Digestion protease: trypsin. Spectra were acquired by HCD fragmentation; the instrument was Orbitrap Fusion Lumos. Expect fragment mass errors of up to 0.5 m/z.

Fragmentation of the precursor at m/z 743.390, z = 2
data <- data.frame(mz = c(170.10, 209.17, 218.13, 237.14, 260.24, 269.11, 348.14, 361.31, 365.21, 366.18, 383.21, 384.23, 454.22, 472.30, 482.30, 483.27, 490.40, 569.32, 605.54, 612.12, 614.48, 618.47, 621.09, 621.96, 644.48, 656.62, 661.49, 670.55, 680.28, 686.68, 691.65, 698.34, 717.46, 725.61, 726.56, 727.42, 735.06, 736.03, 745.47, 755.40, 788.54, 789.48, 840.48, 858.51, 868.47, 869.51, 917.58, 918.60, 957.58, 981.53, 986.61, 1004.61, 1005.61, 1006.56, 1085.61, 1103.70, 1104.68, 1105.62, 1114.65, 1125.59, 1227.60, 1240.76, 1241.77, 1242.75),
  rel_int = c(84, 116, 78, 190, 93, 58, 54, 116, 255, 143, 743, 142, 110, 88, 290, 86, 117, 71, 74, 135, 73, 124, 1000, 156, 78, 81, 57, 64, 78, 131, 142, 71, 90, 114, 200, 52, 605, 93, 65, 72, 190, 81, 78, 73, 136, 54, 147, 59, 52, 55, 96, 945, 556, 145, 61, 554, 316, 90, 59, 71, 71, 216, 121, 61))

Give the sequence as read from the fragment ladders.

Precursor m/z 743.390, charge 2+, neutral mass 1484.765 Da.

The y series goes from the C-terminus, and its starting value is water plus a proton (19.018):
y2 260.24: +241.22 = possibly K/Q + L/I
y3 361.31: +101.07 = T
y4 490.40: +129.09 = E
y5 618.47: +128.07 = K/Q
y7 788.54: +170.07 = possibly A + V, or G + L/I
y8 917.58: +129.04 = E
y9 1004.61: +87.03 = S
y10 1103.70: +99.09 = V
y11 1240.76: +137.06 = H
Intact peptide (MH+) less the final y ion: 245.01 = possibly M + N

b fragments, read from the N-terminus, starting with one proton (1.007):
b ion 383.21: +382.20 = a stretch that the mass alone does not identify
b ion 482.30: +99.09 = V
b ion 569.32: +87.02 = S
b ion 698.34: +129.02 = E
b ion 755.40: +57.06 = G
b ion 868.47: +113.07 = L/I
b ion 1125.59: +257.12 = possibly A + W, or E + K/Q, or R + T
The last b ion falls 342.17 short of MH+ minus water, which corresponds to possibly R + W

Sequence with mass gaps: <gap 245.01>HVSEGL(K/Q)ET<gap 241.22>. Leu and Ile weigh the same, so both are written L.

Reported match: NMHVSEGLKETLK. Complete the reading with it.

- NM: calculated 245.083, observed 245.01
- LK: calculated 241.179, observed 241.22
Its calculated mass is 1484.766 Da, and the precursor gives 1484.765.

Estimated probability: 0.99
Assigned peaks: 218.13 a2; 260.24 y2; 361.31 y3; 365.21 b3-H2O; 383.21 b3; 384.23 b3 isotope; 454.22 a4; 472.30 y4-H2O; 482.30 b4; 483.27 b4 isotope; 490.40 y4; 569.32 b5; 612.12 y11-H2O++; 618.47 y5; 621.09 y11++; 680.28 b6-H2O; 686.68 y12++; 698.34 b6; 755.40 b7; 788.54 y7; 789.48 y7 isotope; 840.48 a8; 868.47 b8; 869.51 b8 isotope; 917.58 y8; 918.60 y8 isotope; 986.61 y9-H2O; 1004.61 y9; 1005.61 y9 isotope; 1085.61 y10-H2O; 1103.70 y10; 1104.68 y10 isotope; 1125.59 b10; 1240.76 y11; 1241.77 y11 isotope